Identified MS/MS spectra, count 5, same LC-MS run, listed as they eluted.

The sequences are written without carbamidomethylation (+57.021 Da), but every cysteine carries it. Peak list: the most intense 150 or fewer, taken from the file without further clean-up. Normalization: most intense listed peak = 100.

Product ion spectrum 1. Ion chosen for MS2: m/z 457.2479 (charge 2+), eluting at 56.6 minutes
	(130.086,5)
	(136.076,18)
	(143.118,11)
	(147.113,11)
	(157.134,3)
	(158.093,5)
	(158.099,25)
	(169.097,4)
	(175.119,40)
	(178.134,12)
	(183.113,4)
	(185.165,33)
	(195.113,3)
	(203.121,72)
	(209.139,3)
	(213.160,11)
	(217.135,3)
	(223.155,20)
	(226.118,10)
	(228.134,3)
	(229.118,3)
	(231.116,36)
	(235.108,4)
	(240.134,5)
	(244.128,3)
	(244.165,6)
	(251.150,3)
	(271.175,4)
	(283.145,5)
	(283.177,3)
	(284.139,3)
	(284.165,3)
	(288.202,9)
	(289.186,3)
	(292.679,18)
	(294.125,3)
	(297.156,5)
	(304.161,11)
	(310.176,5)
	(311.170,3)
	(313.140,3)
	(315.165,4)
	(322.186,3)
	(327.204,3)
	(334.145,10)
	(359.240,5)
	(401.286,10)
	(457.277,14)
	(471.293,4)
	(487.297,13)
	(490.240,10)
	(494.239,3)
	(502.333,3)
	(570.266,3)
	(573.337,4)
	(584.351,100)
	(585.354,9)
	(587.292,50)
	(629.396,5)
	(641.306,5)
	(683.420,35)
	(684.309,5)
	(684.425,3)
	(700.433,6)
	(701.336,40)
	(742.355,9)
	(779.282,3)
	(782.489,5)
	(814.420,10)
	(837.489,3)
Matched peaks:
y1 175.119
y2 304.161
y3 490.240
y4 587.292
y5 701.336
y6 814.420
b2 213.160
b3 327.204
y1-17 158.093
y4-17 570.266
y5-17 684.309
b3-17 310.176
a2 185.165
Likeliest peptide: VLNPWER (0.99)
Mods: none | Calculated mass: 912.4818 Da | Intensity explained: 28% | Species: Cajanus cajan | Measured neutral mass: 912.481 Da

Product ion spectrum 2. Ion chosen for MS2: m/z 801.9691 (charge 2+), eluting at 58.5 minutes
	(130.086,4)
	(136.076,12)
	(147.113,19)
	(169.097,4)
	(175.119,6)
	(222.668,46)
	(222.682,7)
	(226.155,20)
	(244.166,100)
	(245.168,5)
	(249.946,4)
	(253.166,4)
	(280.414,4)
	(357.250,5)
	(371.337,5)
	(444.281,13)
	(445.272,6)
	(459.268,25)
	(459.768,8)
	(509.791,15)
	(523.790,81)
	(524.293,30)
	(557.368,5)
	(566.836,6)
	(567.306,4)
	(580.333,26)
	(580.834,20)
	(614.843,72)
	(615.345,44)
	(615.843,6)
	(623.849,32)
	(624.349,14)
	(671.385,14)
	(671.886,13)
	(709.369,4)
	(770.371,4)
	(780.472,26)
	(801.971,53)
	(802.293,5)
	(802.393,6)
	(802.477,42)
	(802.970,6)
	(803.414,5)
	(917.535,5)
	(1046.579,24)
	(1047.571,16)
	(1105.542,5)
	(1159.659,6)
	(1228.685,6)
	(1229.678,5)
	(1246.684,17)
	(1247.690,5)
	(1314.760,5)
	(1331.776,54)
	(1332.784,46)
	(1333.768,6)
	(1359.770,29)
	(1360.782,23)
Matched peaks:
y1 147.113
y2 244.166
y3 357.250
y4 444.281
y5 557.368
b7 780.472
b8 917.535
b8(2+) 459.268
b9 1046.579
b9(2+) 523.790
b10 1159.659
b10(2+) 580.333
b11 1246.684
b11(2+) 623.849
b12 1359.770
y1-17 130.086
y2-18 226.155
b2-17 253.166
b11-18 1228.685
b11-18(2+) 614.843
b12-18(2+) 671.385
a12 1331.776
precursor(2+) 801.971
int AP 169.097
y2 13C 245.168
b8(2+) 13C 459.768
b9(2+) 13C 524.293
b10(2+) 13C 580.834
b11-18(2+) 13C 615.345
b11-18(2+) 13C2 615.843
b11(2+) 13C 624.349
b12-18(2+) 13C 671.886
precursor(2+) 13C 802.477
b11-18 13C 1229.678
b11 13C 1247.690
a12 13C 1332.784
b12 13C 1360.782
Likeliest peptide: LRAPLTQHEISLPK (0.99)
Mods: none | Calculated mass: 1601.9253 Da | Intensity explained: 84% | Species: Cajanus cajan | Measured neutral mass: 1601.924 Da

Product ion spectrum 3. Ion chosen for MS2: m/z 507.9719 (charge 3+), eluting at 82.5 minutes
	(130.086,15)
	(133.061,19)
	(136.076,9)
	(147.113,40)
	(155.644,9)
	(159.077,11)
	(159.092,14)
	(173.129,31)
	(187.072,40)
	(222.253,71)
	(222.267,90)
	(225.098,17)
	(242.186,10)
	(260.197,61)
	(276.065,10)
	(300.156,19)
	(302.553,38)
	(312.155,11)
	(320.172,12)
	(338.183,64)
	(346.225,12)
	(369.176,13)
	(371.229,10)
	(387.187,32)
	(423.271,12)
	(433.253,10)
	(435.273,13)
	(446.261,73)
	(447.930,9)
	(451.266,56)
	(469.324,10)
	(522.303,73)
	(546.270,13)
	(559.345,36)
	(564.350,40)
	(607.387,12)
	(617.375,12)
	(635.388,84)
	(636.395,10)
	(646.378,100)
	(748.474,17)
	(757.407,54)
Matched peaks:
y1 147.113
y2 260.197
y4 446.261
y5 559.345
y6 646.378
b3 338.183
b4 451.266
b5 564.350
b6 635.388
b7 748.474
y1-17 130.086
y2-18 242.186
y3-18 371.229
y7-17 757.407
b3-18 320.172
b4-18 433.253
b6-18 617.375
a2 173.129
a4 423.271
int GE-28 159.077
int GE 187.072
int SH 225.098
int LGE 300.156
int SLGE 387.187
int HLLA 435.273
b6 13C 636.395
Likeliest peptide: ISHLLALQSLGELK (0.99)
Mods: none | Calculated mass: 1520.8926 Da | Intensity explained: 68% | Species: Cajanus cajan | Measured neutral mass: 1520.894 Da

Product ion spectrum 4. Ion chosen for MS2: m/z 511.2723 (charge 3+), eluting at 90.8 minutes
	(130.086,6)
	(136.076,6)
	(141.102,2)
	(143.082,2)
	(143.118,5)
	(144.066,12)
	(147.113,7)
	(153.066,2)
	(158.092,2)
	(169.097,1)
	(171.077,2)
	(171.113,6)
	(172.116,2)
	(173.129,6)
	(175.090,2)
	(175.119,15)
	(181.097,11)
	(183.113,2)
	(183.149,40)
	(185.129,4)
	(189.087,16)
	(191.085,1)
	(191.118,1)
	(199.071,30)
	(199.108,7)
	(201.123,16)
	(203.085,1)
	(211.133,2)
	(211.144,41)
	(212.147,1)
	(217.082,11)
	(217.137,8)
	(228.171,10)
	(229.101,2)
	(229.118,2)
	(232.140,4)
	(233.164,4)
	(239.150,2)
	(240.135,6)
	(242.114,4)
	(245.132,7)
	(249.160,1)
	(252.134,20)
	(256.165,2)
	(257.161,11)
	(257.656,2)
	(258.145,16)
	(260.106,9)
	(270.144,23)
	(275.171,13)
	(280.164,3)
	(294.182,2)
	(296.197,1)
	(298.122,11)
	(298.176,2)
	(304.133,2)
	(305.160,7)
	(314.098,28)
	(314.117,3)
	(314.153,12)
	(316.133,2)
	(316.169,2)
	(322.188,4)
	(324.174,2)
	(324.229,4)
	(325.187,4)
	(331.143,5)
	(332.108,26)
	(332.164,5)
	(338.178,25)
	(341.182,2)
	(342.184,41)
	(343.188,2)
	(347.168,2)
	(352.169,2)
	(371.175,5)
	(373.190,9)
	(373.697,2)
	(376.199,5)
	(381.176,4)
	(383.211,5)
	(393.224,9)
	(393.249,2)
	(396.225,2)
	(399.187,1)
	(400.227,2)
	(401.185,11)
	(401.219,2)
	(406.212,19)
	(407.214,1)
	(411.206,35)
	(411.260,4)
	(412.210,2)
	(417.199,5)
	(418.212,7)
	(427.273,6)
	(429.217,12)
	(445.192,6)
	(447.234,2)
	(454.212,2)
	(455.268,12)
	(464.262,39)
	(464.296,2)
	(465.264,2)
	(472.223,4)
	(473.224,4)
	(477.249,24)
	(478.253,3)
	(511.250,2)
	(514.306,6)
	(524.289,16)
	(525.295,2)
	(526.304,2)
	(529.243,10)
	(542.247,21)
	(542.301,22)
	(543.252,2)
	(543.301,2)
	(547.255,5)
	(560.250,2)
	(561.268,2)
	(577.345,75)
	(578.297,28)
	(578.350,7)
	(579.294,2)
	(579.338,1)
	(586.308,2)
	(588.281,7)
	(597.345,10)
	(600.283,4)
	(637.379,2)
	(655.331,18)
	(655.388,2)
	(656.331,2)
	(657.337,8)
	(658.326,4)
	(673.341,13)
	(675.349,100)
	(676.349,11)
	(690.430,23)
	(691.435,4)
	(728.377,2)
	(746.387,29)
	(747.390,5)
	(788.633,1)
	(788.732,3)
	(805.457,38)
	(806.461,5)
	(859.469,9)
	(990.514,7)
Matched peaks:
y1 147.113
y2 275.171
y3 406.212
y4 477.249
y5 578.297
y6 675.349
y6(2+) 338.178
y7 746.387
y7(2+) 373.697
y8 859.469
y9 990.514
b2 201.123
b3 332.164
b4 429.217
b5 542.301
b6 673.341
y1-17 130.086
y2-18 257.161
y2-17 258.145
y5-17 561.268
y6-18 657.337
y6-17 658.326
y7-18 728.377
b2-18 183.113
b3-18 314.153
b4-18 411.206
b5-18 524.289
b6-18 655.331
a2 173.129
a4 401.219
a5 514.306
int APT-18 252.134
int APT 270.144
int SMP-18 298.122
int TAM 304.133
int SMP 316.133
int MIA 316.169
int AMQ 331.143
int APTA 341.182
int MPI 342.184
int PTAM 401.185
int PIMI 455.268
int MPIM 473.224
int PIMIA 526.304
int PTAMQ 529.243
int MPI 13C 343.188
y3 13C 407.214
b4-18 13C 412.210
y4 13C 478.253
b5-18 13C 525.295
b5 13C 543.301
b6-18 13C 656.331
y6 13C 676.349
y7 13C 747.390
Likeliest peptide: ISMPIMIAPTAMQK (0.99)
Mods: none | Calculated mass: 1530.7972 Da | Intensity explained: 48% | Measured neutral mass: 1530.795 Da
Probable co-eluting peptide: DTDILAAFR [z=2] - y1 175.119, b2 217.082, y2 322.188, b3 332.108, y3 393.224, b4 445.192, y4 464.262, y5 577.345, y6 690.430, y7 805.457

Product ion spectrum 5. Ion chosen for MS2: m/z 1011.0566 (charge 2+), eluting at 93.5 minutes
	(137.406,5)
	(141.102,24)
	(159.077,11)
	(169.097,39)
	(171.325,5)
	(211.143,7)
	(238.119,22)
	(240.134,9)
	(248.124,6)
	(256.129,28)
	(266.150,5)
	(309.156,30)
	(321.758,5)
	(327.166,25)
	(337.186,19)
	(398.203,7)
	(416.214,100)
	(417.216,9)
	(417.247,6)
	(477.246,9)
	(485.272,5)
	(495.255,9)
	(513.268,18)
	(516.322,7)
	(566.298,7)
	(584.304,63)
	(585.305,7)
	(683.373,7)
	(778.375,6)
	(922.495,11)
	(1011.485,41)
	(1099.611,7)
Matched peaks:
y3 248.124
y5 416.214
y7 584.304
y8 683.373
y11 922.495
b5 516.322
b12 1099.611
y5-18 398.203
y7-18 566.298
int AP-28 141.102
int TG 159.077
int AP 169.097
int LP 211.143
int PAS-18 238.119
int APA 240.134
int PAS 256.129
int PAP 266.150
int APAS 327.166
int PAPA 337.186
int FVGL 417.247
int PAPASA 495.255
int PTTGGV 513.268
y5 13C 417.216
y7 13C 585.305
Likeliest peptide: VFVGLPTTGGVAPAAVPAPASAA (0.90)
Mods: none | Calculated mass: 2020.0993 Da | Intensity explained: 81% | Species: Cajanus cajan | Measured neutral mass: 2020.099 Da

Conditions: This one is from Cajanus cajan. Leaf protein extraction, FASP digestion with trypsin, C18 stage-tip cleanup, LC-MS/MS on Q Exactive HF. Conditions of this sample: material: leaf. Digest: trypsin. Spectrometer: Q Exactive HF.